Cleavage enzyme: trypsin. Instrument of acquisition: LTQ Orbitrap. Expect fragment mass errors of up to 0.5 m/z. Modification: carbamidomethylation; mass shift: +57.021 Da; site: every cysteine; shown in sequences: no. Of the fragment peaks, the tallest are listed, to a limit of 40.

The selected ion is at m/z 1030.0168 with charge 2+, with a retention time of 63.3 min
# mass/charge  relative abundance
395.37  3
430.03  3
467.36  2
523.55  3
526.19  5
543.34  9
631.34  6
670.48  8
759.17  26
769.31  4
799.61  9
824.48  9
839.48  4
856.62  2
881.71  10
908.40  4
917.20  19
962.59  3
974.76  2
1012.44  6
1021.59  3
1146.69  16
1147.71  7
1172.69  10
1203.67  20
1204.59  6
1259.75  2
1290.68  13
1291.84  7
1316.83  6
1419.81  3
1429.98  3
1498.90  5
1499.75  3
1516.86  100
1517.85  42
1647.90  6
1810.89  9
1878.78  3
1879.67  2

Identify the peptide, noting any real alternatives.
LIANMPESGPSYEFQLTR[Label:13C(6)] (0.99)

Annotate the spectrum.
y4	523.55
b5	543.34
y5	670.48
y13^2	759.17
y6	799.61
y14^2	824.48
b8-17	839.48
b8	856.62
y15^2	881.71
y16^2	917.20
y7	962.59
y9	1146.69
y9 isotope	1147.71
y10	1203.67
y10 isotope	1204.59
y11	1290.68
y11 isotope	1291.84
y12	1419.81
y13-18	1498.90
y13	1516.86
y13 isotope	1517.85

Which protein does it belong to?
ERO1-like protein alpha (Ero1a, Q8R180), residues 416 to 433.

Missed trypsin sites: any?
No missed cleavages.

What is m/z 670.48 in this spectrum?
m/z 670.48 = y5; the last 5 residues (FQLTR), charge 1+.